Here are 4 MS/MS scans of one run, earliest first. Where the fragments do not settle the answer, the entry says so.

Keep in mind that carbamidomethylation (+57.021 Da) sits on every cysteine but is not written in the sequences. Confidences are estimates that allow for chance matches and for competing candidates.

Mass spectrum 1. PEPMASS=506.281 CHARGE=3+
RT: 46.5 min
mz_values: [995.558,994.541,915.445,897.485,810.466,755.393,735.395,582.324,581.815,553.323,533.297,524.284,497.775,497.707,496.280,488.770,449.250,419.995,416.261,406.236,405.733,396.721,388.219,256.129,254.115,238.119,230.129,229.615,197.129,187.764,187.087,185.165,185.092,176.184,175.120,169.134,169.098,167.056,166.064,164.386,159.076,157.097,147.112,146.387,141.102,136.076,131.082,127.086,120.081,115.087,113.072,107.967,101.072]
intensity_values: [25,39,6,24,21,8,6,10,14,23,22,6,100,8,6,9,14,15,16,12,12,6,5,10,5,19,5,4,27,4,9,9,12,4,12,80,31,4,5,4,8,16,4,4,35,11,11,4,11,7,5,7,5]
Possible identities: {"ASPVPAPSSGLHAAVR": "very strong, 99%"}
Elemental formula: C66H109N21O20
Monoisotopic mass: 1515.8158 Da
Matched peaks: 131.082 is a2, 141.102 is internal PA-CO, 157.097 is internal SP-CO, 159.076 is b2, 169.098 is internal PA, 169.134 is internal PV-CO, 175.120 is y1, 185.092 is internal SP, 197.129 is internal PV, 238.119 is b3-H2O, 256.129 is b3, 396.721 is y8-H2O^2, 405.733 is y8^2, 416.261 is y4, 449.250 is y9^2, 488.770 is y10-H2O^2, 497.775 is y10^2, 524.284 is y11-H2O^2, 533.297 is y11^2, 553.323 is y5, 581.815 is y12^2, 810.466 is y8, 897.485 is y9, 994.541 is y10

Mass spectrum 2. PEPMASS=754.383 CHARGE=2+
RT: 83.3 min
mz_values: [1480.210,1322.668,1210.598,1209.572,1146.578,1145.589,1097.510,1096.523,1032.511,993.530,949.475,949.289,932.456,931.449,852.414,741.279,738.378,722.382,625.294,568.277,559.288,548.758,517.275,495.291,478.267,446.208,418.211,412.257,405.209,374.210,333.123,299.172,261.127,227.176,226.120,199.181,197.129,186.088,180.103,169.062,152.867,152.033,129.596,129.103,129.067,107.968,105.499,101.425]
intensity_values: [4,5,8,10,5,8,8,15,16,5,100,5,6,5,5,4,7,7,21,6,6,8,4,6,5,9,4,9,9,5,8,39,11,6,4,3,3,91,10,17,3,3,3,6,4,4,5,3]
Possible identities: {"GQILM[Oxidation]PNIGYGSNK": "very strong, 99%"}
Elemental formula: C65H106N18O21S
Monoisotopic mass: 1506.7501 Da
Matched peaks: 129.103 is y1-H2O, 169.062 is b2-NH3, 186.088 is b2, 199.181 is internal IL-CO, 227.176 is internal IL, 261.127 is internal LM[Oxidation], 299.172 is b3, 374.210 is internal ILM[Oxidation], 405.209 is y4, 412.257 is b4, 495.291 is b5-CH4SO, 548.758 is y10^2, 559.288 is b5, 568.277 is y5, 625.294 is y6, 722.382 is precursor-CH4SO^2, 738.378 is y7, 852.414 is y8, 931.449 is y9-H2O, 932.456 is y9-NH3, 949.475 is y9, 1032.511 is y10-CH4SO, 1096.523 is y10, 1145.589 is y11-CH4SO, 1322.668 is y12

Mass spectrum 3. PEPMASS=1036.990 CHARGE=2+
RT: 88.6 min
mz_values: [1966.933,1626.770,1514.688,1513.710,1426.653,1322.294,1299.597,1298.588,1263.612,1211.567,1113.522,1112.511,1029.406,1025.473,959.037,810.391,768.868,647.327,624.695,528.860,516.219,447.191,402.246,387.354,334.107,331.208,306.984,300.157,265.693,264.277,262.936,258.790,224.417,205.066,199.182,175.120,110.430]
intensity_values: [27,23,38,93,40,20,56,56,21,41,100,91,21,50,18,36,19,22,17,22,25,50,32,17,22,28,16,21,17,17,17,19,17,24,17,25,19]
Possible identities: {"LEGM[Oxidation]LSQSVSSQYNMAGVR": "very strong, 99%"}
Elemental formula: C85H141N25O31S2
Monoisotopic mass: 2071.9667 Da
Matched peaks: 175.120 is y1, 205.066 is internal GM[Oxidation], 300.157 is b3, 331.208 is y3, 334.107 is internal EGM[Oxidation], 402.246 is y4, 447.191 is b4, 647.327 is y6, 810.391 is y7, 1025.473 is y9, 1112.511 is y10, 1113.522 is y10 13C, 1211.567 is y11, 1263.612 is b12, 1426.653 is b13, 1513.710 is y14, 1626.770 is y15

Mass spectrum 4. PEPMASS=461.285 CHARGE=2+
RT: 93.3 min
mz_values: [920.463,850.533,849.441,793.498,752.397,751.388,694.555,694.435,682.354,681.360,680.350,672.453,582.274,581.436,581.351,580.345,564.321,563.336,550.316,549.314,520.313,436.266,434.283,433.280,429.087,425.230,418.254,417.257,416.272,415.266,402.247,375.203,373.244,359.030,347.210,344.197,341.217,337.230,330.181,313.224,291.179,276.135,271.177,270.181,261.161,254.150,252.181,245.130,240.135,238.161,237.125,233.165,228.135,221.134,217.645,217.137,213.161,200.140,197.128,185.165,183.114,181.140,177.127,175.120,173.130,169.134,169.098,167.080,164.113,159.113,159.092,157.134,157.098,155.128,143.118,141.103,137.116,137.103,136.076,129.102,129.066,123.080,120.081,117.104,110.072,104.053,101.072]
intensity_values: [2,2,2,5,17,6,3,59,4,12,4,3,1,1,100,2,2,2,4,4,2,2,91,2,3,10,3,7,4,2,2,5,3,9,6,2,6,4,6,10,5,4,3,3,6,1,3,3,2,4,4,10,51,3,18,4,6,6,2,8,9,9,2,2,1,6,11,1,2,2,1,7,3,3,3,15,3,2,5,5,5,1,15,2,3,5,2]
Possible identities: {"VQLHVLGR": "weak, 50%"}
Matched peaks: 101.072 is imm(Q), 110.072 is imm(H), 175.120 is y1, 200.140 is a2, 228.135 is b2, 270.181 is internal VLG, 291.179 is y5^2, 313.224 is a3, 341.217 is b3, 564.321 is y5-NH3, 581.351 is y5, 694.435 is y6

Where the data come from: The sample originates from Homo sapiens. Gastric cancer cell lysates mixed with a heavy SILAC-labelled reference proteome, digested, peptides fractionated, and fractions analysed by LC-MS/MS on a Q Exactive. Sample details: strain: MKN-45; material: cells; health: stomach cancer; fraction: fraction 7. enzyme=trypsin. Instrument = Q Exactive; fragmentation = HCD.